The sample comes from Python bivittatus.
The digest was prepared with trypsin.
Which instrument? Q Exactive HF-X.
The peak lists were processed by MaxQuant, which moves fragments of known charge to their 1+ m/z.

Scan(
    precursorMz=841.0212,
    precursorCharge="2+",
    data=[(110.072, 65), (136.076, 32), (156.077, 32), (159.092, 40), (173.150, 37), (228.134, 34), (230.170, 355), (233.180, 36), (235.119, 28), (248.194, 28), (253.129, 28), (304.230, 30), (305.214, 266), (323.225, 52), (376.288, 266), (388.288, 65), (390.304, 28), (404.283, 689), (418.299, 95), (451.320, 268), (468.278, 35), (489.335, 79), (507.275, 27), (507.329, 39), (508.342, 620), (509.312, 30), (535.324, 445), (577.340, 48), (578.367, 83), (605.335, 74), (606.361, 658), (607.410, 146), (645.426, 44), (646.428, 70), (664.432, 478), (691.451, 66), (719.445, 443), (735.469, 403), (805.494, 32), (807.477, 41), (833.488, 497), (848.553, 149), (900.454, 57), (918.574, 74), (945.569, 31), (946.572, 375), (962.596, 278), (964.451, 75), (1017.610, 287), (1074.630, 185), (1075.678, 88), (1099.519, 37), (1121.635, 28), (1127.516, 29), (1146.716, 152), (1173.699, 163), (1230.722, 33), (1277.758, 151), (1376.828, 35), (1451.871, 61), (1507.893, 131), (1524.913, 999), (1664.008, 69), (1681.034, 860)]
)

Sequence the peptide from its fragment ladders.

The precursor appears at m/z 841.0212 with charge 2+; its neutral mass is 1680.028 Da.

Series: y; read from: C-terminus; start: water plus a proton (19.018):
y1 451.320: +432.302 = K(+304.21)
y2 508.342: +57.022 = G
y3 607.410: +99.068 = V
y4 664.432: +57.022 = G
y5 735.469: +71.037 = A
y6 848.553: +113.084 = L/I
y7 962.596: +114.043 = N
y8 1075.678: +113.082 = L/I
y9 1146.716: +71.038 = A
y10 1277.758: +131.042 = M
The gap from the last y ion to the whole peptide (MH+) is 403.28, which corresponds to V with the terminal +304.21

b series, read from the N-terminus, beginning at a proton (1.007):
b1 404.283: +403.276 = V with the terminal +304.21
b2 535.324: +131.041 = M
b3 606.361: +71.037 = A
b4 719.445: +113.084 = L/I
b5 833.488: +114.043 = N
b6 946.572: +113.084 = L/I
b7 1017.610: +71.038 = A
b8 1074.630: +57.020 = G
b9 1173.699: +99.069 = V
b10 1230.722: +57.023 = G
Subtract the last b ion from the whole peptide (MH+, less water): 432.30 = K(+304.21)

For the matched peptide, [TMTpro]-VMAINLAGVGK[TMTpro], the calculated mass is 1680.025 Da. The ladders do not distinguish L from I.

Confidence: confident, 99%
Interpreted peaks:
mz,ion
1681.034,parent
404.283,b1
606.361,b3
508.342,y2
833.488,b5
664.432,y4
535.324,b2
719.445,b4
735.469,y5
946.572,b6
1017.610,b7
962.596,y7
451.320,y1
305.214,cleaved tag
376.288,a1
1074.630,b8
1173.699,b9
1146.716,y9
1277.758,y10
848.553,y6
607.410,y3
1075.678,y8
578.367,a3
918.574,a6
691.451,a4
507.329,a2
228.134,int. IN
1230.722,b10
805.494,a5
945.569,y7-NH3